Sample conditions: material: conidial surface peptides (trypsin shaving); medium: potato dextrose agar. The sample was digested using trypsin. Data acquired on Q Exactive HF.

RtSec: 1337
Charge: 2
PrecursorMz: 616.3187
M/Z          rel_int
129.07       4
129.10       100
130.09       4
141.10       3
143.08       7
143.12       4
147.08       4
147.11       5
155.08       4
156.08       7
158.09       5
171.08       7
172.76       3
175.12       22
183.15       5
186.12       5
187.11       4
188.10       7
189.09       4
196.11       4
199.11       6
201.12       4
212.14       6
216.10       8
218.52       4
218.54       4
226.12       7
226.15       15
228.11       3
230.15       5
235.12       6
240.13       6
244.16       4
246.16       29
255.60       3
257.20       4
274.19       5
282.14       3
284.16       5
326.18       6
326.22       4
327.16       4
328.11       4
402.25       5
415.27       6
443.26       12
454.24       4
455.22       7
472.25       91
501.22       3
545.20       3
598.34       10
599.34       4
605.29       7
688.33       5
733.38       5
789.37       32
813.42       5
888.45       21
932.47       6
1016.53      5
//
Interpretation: NTKVTTDPEAR - almost certain, 99%
PTMs: none
Theoretical neutral mass: 1230.6204 Da
Precursor mass error: +2.0 ppm
Share of listed intensity explained: 46%
Backbone bonds with an ion: 7 of 10
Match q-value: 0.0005
Measured neutral mass: 1230.623 Da
Order not fixed by the main ion series: N1-T2, T6-D7, P8-E9
Assigned peaks:
m/z 158.09: y1-NH3+
m/z 175.12: y1+
m/z 188.10: a2+
m/z 212.14: int(TK-H2O)
m/z 216.10: b2+
m/z 230.15: int(TK)
m/z 246.16: y2+
m/z 326.18: b3-H2O+
m/z 327.16: b3-NH3+
m/z 443.26: b4+
m/z 454.24: y4-H2O+
m/z 455.22: y4-NH3+
m/z 472.25: y4+
m/z 688.33: y6+
m/z 789.37: y7+
m/z 888.45: y8+
m/z 1016.53: y9+